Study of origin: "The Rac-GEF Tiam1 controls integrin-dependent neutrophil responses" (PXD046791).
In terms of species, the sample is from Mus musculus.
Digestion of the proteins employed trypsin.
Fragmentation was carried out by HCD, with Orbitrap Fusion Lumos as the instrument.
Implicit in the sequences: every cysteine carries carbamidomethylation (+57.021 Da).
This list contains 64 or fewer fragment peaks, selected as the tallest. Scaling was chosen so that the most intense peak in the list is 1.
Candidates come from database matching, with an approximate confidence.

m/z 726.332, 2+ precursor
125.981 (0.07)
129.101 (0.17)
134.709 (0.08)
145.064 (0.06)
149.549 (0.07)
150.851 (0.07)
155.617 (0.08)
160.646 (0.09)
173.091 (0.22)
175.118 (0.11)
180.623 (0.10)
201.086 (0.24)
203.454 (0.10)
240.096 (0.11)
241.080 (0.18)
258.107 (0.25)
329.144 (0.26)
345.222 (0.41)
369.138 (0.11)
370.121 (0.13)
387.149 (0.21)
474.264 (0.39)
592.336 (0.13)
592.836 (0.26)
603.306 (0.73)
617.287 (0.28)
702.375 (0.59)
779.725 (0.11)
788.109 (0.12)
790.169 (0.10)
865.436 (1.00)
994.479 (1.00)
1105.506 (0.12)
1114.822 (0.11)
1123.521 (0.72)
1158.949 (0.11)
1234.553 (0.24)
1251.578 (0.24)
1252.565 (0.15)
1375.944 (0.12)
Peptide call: AEQEEYVQ[Deamidated]EGIR
Certainty: 0.99
Next best: -
Mods: deamidation on Q8
Elemental formula: C61H94N16O25
Share of listed intensity explained: 75%
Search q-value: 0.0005
Observed mass: 1450.649 Da
Annotated peaks:
125.981 (0.07) unknown
129.101 (0.17) unknown
134.709 (0.08) unknown
145.064 (0.06) unknown
149.549 (0.07) unknown
150.851 (0.07) unknown
155.617 (0.08) unknown
160.646 (0.09) unknown
173.091 (0.22) a2+
175.118 (0.11) y1+
180.623 (0.10) unknown
201.086 (0.24) b2+
203.454 (0.10) unknown
240.096 (0.11) internal EQ-H2O
241.080 (0.18) unknown
258.107 (0.25) internal EQ
329.144 (0.26) b3+
345.222 (0.41) y3+
369.138 (0.11) internal EQE-H2O
370.121 (0.13) unknown
387.149 (0.21) internal EQE
474.264 (0.39) y4+
592.336 (0.13) unknown
592.836 (0.26) unknown
603.306 (0.73) y5+
617.287 (0.28) y10-H2O++
702.375 (0.59) y6+
779.725 (0.11) unknown
788.109 (0.12) unknown
790.169 (0.10) unknown
865.436 (1.00) y7+
994.479 (1.00) y8+
1105.506 (0.12) y9-H2O+
1114.822 (0.11) unknown
1123.521 (0.72) y9+
1158.949 (0.11) unknown
1234.553 (0.24) y10-NH3+
1251.578 (0.24) y10+
1252.565 (0.15) unknown
1375.944 (0.12) unknown